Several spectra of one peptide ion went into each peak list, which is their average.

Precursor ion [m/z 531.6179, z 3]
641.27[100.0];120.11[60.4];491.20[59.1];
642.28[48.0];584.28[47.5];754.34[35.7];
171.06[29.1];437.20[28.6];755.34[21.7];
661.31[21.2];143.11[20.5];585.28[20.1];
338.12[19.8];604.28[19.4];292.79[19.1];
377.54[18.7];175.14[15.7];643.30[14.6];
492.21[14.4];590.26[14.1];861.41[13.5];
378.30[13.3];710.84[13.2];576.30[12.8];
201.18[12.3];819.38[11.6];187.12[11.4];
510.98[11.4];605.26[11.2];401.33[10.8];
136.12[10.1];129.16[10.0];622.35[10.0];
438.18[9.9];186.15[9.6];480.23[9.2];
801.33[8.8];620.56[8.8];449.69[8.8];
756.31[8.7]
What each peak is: 129.16 = a1 or y1-H2O | 136.12 = immonium Y | 186.15 = a2 | 401.33 = b7-H2O²⁺ | 491.20 = y5 or b4 | 576.30 = a5 | 590.26 = y6 | 604.28 = b5 | 661.31 = y7 | 801.33 = b7-H2O | 819.38 = b7 | 861.41 = y9
Rank 1: RGYNIQSLAVGSAEK
Certainty: very high
Chemical formula: C68H113N21O23; Monoisotopic mass: 1591.8318 Da; Explained intensity: 24%; Backbone bonds with an ion: 5 of 14

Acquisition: Material from Zea mays was analysed. Fragmented by HCD. Expect fragment mass errors of up to 0.5 m/z.